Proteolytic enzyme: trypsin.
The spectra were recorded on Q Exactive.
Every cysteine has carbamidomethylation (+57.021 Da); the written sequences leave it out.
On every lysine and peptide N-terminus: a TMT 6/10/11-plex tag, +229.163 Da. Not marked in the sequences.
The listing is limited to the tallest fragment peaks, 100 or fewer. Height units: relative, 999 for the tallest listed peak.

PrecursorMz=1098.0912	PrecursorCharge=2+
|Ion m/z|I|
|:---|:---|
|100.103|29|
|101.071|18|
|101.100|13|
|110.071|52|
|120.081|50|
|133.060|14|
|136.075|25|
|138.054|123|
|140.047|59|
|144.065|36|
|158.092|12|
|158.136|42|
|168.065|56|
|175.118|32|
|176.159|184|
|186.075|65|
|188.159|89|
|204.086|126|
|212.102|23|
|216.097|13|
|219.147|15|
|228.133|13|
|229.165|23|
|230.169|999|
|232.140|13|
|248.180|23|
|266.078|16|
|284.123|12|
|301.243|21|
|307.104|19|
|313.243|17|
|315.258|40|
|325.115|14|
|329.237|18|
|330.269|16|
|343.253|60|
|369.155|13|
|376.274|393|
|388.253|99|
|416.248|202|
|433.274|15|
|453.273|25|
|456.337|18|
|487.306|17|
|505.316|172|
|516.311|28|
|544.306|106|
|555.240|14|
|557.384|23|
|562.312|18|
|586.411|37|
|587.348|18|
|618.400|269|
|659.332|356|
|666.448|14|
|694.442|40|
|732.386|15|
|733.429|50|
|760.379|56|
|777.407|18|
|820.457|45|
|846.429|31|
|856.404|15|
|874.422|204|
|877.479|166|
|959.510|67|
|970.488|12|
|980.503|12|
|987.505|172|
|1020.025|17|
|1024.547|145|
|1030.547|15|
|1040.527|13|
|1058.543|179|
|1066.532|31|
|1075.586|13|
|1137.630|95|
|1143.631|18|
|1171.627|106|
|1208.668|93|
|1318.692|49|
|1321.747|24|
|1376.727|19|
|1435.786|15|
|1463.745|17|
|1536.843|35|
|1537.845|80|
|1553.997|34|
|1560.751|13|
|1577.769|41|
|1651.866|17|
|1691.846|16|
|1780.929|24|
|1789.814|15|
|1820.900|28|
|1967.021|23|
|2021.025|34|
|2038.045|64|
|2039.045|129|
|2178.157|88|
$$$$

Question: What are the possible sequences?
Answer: {"WQDTNLALFGSDIEK": "99%"}

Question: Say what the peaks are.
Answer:
y1: 376.27
y2: 505.32
y3: 618.40
y4: 733.43
y5: 820.46
y6: 877.48
y7: 1024.55
y8: 1137.63
y9: 1208.67
y10: 1321.75
y11: 1435.79
y12: 1536.84
y13: 1651.87
b1: 416.25
b2: 544.31
b3: 659.33
b4: 760.38
b5: 874.42
b6: 987.51
b7: 1058.54
b8: 1171.63
b9: 1318.69
b12: 1577.77
y2-H2O: 487.31
b5-H2O: 856.40
b6-NH3: 970.49
b7-H2O: 1040.53
b12-NH3: 1560.75
a1: 388.25
a2: 516.31
a4: 732.39
a5: 846.43
a6: 959.51
a7: 1030.55
a8: 1143.63
int(TN): 216.10
int(NL): 228.13
immonium Q: 101.07
immonium F: 120.08
cleaved tag: 230.17

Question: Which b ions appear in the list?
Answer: b1, b2, b3, b4, b5, b6, b7, b8, b9 and b12.

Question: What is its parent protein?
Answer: Gelsolin-like domain-containing protein (NEMVEDRAFT_v1g177729, A7RGU9), residues 12 to 26.

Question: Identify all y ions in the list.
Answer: y1, y2, y3, y4, y5, y6, y7, y8, y9, y10, y11, y12 and y13.

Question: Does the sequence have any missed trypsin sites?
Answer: No site was missed.